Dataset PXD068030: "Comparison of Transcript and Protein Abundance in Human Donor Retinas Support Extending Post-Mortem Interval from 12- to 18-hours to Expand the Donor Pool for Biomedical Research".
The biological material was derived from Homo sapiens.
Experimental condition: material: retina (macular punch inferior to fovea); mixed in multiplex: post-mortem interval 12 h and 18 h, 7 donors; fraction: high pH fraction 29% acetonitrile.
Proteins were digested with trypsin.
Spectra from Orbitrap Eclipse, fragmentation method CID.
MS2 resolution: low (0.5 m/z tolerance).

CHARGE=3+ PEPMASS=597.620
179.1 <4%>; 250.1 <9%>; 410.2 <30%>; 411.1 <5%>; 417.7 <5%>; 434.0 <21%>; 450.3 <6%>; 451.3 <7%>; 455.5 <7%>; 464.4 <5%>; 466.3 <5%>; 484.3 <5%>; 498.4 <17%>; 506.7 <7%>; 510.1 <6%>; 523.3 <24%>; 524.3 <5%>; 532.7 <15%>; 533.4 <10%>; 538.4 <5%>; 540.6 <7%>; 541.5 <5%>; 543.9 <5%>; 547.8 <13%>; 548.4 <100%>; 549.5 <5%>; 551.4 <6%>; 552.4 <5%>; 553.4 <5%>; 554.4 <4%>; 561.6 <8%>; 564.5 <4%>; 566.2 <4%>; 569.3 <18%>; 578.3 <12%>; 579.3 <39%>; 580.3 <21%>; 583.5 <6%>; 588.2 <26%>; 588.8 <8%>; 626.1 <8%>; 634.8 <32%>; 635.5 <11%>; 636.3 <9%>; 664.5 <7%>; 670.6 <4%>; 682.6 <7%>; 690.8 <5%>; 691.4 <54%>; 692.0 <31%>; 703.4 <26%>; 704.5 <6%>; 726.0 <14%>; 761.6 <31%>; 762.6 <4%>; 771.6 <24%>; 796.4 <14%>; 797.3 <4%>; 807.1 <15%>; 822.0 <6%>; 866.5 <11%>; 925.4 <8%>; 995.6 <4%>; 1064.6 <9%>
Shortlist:
1) (tmtpro)-LDGLYEC(cam)ILC(cam)AC(cam), 90%
PTMs: a TMTpro tag on the N-terminus, carbamidomethylation on C7, carbamidomethylation on C10 and carbamidomethylation on C12; Elemental formula: C70[13C]7H124N16[15N]2O24S3; Cleavages seen: 9 of 11; Protein match: Succinate dehydrogenase [ubiquinone] iron-sulfur subunit, mitochondrial (SDHB, P21912); Neutral mass: 1789.838 Da; Cleavage: one end was not made by the enzyme; Order not shown by the fragments: L1-D2, G3-L4
Ion assignments: 179.1 (y1+), 250.1 (y2+), 410.2 (y3+), 523.3 (y4+), 636.3 (y5+), 796.4 (y6+), 925.4 (y7+), 533.4 (b2+), 703.4 (b4+), 866.5 (b5+), 434.0 (b5++), 995.6 (b6+), 498.4 (b6++), 578.3 (b7++), 634.8 (b8++), 691.4 (b9++), 771.6 (b10++), 807.1 (b11++), 569.3 (b7-H2O++), 626.1 (b8-H2O++), 411.1 (y3+ M+1), 524.3 (y4+ M+1), 704.5 (b4+ M+1), 797.3 (y6+ M+1)